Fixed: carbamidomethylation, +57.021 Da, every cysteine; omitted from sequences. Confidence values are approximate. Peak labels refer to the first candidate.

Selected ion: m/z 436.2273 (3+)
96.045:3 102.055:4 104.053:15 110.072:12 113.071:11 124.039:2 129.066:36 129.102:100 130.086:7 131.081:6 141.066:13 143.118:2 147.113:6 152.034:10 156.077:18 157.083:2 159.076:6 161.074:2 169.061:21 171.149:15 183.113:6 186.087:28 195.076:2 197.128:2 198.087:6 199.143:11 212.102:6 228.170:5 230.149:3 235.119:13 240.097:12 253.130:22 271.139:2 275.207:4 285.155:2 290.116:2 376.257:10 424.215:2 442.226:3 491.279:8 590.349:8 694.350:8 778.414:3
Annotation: y1 +K at 147.113; y2 +K at 275.207; y3 +T at 376.257; y4 +D at 491.279; y5 +V at 590.349; y7 +GM at 778.414; y1-H2O at 129.102; y1-NH3 at 130.086; b2-H2O at 240.097; a1 at 102.055; immonium M at 104.053
Peptide call: EQLGTGMVDTKK [99%]
Molecular formula: C54H95N15O20S
Calculated monoisotopic mass: 1305.6599 Da
Share of listed intensity explained: 38%
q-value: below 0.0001
Precursor neutral mass: 1305.660 Da

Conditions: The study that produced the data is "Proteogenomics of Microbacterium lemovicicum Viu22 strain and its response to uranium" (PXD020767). Taxon: Microbacterium sp. LEw-1055. Sample conditions: strain: Viu22. Digestion enzyme: trypsin. Data were collected on Q Exactive HF.